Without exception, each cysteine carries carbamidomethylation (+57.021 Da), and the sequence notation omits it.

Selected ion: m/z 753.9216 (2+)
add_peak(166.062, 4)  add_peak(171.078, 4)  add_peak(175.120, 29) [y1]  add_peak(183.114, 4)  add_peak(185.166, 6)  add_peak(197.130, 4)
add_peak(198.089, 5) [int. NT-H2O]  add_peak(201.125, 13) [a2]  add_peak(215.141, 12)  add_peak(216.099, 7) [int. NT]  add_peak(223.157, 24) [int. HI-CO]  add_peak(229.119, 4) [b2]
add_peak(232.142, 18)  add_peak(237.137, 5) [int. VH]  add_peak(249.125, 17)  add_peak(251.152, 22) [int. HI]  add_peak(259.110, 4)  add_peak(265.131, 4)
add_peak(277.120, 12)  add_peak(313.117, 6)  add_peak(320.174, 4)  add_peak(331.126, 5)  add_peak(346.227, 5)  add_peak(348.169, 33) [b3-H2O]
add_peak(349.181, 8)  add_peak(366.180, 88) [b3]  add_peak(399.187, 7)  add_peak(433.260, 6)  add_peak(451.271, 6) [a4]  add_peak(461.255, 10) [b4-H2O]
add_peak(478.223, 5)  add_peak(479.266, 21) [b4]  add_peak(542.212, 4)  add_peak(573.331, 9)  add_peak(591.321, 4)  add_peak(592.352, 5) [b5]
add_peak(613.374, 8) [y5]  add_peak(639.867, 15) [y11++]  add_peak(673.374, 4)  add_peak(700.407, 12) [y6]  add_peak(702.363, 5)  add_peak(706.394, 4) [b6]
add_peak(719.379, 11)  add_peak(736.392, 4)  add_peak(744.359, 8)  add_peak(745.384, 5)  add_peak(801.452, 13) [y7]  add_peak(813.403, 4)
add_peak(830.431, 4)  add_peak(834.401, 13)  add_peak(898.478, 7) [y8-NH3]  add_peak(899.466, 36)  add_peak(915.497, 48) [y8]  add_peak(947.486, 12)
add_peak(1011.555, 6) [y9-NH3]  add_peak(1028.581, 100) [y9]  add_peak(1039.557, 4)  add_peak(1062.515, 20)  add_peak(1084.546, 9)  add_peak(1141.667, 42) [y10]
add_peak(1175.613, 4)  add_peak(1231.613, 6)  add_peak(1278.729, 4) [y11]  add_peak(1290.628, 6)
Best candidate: EVHIINTSPLVER (very strong)
Mass error: +5.6 ppm
Intensity explained: 64%
From protein: Cellular retinaldehyde-binding protein (732889, Q1HQ95)
Location: 200-212
Observed mass: 1505.829 Da

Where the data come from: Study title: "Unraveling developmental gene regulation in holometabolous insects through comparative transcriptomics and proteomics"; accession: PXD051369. Sample from Bombyx mori. Conditions of this sample: material: whole animal; time: egg, freshly laid (white); stage: egg. The proteins underwent trypsin digestion. The mass spectrometer used was Orbitrap Exploris 480, with HCD as the fragmentation method.